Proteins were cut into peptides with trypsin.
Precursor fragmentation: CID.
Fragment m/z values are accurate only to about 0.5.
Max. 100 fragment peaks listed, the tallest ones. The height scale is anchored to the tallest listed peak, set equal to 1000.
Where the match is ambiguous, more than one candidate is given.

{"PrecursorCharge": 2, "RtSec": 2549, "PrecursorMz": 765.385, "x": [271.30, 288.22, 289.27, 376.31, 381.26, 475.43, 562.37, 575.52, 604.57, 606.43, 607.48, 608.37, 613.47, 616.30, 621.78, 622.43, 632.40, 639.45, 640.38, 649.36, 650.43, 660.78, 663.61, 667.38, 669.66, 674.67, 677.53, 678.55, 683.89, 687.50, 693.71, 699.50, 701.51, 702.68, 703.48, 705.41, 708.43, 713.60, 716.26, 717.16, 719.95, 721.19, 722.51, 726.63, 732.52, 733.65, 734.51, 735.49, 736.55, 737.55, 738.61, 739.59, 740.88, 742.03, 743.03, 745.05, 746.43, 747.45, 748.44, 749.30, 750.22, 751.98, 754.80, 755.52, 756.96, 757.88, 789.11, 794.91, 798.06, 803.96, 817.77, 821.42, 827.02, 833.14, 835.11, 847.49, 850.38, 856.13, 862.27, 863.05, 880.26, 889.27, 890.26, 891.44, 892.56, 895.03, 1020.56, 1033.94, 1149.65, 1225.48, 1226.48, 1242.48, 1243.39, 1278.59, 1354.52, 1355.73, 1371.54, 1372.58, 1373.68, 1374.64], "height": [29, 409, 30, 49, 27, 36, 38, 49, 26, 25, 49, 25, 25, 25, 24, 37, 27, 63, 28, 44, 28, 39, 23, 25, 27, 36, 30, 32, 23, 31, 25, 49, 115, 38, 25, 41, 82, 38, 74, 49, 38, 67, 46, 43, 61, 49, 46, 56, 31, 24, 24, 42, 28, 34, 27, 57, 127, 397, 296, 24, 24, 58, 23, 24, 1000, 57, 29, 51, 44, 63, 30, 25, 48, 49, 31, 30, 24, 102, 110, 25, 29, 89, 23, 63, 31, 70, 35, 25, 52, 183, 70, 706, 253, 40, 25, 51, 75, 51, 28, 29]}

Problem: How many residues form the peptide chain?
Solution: Residues: 10.

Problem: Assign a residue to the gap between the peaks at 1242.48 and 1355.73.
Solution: Spacing 113.25 -> leucine or isoleucine (L/I), residue mass 113.08.

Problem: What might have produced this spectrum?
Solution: {"NHEEEMK[TMT6plex]DLR": "98%"}

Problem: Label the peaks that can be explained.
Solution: b8 (1242.48), y2 (288.22), b8+i (1243.39), b8-17 (1225.48), y9(2+) (708.43), b8-17+i (1226.48), y5 (891.44), y7 (1149.65), b9 (1355.73), y8 (1278.59), y6 (1020.56), y5+i (892.56), b3 (381.26)